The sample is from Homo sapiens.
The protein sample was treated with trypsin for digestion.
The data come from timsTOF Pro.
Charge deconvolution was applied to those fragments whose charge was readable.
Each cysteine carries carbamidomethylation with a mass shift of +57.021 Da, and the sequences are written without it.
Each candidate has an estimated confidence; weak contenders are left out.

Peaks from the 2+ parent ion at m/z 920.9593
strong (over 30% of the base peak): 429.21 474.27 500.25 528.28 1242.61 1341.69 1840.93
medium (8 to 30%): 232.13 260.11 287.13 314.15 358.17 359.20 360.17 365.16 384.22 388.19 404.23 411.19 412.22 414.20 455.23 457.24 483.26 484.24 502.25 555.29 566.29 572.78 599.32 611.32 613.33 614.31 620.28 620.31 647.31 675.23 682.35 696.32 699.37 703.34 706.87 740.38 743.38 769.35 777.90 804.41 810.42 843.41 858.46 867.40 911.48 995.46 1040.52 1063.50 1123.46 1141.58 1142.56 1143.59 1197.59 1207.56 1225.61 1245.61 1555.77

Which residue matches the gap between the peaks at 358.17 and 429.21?
Spacing 71.04 -> alanine (A), residue mass 71.04.

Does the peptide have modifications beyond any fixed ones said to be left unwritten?
None.

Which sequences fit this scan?
SGAAAAAVTTETAQHAQGAK
Est. probability: 0.99

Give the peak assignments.
287.13,b4
358.17,b5
411.19,b6-18
429.21,b6
457.24,y5-17
474.27,y5
500.25,b7
599.32,b8
611.32,y6
682.35,b9-18
706.87,y14^2
777.90,y16^2
804.41,y17-18^2
810.42,y8
911.48,y9
1040.52,y10
1141.58,y11
1242.61,y12
1341.69,y13
1840.93,p